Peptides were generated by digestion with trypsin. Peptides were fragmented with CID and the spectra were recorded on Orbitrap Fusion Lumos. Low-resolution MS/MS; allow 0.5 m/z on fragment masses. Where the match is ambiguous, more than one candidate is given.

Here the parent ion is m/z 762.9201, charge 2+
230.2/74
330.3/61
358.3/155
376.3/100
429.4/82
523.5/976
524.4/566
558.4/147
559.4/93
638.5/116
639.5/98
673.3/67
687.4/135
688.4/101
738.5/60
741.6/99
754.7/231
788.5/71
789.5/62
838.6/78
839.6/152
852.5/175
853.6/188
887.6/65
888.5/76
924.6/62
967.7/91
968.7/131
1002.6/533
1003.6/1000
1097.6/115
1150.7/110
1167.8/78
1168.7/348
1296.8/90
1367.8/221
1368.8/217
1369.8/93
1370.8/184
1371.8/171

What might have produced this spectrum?
(+229.16)-QAEETVDFK(+229.16)
Confidence: 99%

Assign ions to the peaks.
y1 376.3 | y2 523.5 | y3 638.5 | y5 838.6 | y6 967.7 | y8 1167.8 | b1 358.3 | b2 429.4 | b3 558.4 | b4 687.4 | b5 788.5 | b6 887.6 | b7 1002.6 | y8-17 1150.7 | a1 330.3